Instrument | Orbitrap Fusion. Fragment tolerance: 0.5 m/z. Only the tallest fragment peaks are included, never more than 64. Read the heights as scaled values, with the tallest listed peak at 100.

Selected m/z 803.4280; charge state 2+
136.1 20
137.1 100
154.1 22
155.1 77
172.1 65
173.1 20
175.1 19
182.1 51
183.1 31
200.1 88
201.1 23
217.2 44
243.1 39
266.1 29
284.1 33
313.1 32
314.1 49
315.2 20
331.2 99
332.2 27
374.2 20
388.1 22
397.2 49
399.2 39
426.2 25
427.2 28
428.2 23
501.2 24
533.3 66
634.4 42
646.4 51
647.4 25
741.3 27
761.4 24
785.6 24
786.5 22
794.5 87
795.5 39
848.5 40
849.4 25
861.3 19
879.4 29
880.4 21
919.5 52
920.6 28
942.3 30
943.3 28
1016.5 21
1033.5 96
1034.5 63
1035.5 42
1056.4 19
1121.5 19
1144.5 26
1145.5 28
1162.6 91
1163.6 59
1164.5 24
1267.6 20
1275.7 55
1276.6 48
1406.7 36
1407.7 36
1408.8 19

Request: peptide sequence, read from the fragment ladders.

A precursor at m/z 803.4280 with charge 2+ means a neutral mass of 1604.841 Da.

y series (read from the C-terminus; start 19.018, water plus a proton):
y(n) 155.1: +136.1 = a gap, not read here
y(n) 284.1: +129.0 = E
y(n) 397.2: +113.1 = L/I
y(n) 533.3: +136.1 = a gap, not read here
y(n) 646.4: +113.1 = L/I
y(n) 761.4: +115.0 = D
y(n) 848.5: +87.1 = S
y(n) 919.5: +71.0 = A
y(n) 1033.5: +114.0 = N
y(n) 1162.6: +129.1 = E
y(n) 1275.7: +113.1 = L/I
y(n) 1406.7: +131.0 = M
Interval from the last y ion to the full peptide (MH+): 199.1 = a gap that could be A + K/Q

b series, read from the N-terminus, starting from a proton (1.007):
b2 200.1: +199.1 = a gap that could be A + K/Q
b3 331.2: +131.1 = M

Combined: {199.1}MLENASDL{136.1}LE{136.1}. These steps give only the mass of each gap. I and L are not distinguished.

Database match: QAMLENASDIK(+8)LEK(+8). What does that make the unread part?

QA weighs 199.096, for the gap of 199.1.
K(+8) weighs 136.109, for the gap of 136.1.
K(+8) weighs 136.109, for the gap of 136.1.
The peptide's calculated mass is 1604.841 Da.

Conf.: almost certain
Explained peaks: y1-H2O = 137.1; y1 = 155.1; a2 = 172.1; b2-H2O = 182.1; b2 = 200.1; y2-H2O = 266.1; y2 = 284.1; b3-H2O = 313.1; b3-NH3 = 314.1; b3 = 331.2; y3 = 397.2; b4-H2O = 426.2; b4-NH3 = 427.2; y4 = 533.3; y5 = 646.4; y5 isotope = 647.4; b7-NH3 = 741.3; y6 = 761.4; precursor-H2O^2+ = 794.5; y7 = 848.5; y7 isotope = 849.4; y8 = 919.5; y8 isotope = 920.6; b9-H2O = 942.3; y9-NH3 = 1016.5; y9 = 1033.5; y9 isotope = 1034.5; b10-NH3 = 1056.4; y10-H2O = 1144.5; y10-NH3 = 1145.5; y10 = 1162.6; y10 isotope = 1163.6; y11 = 1275.7; y11 isotope = 1276.6; y12 = 1406.7; y12 isotope = 1407.7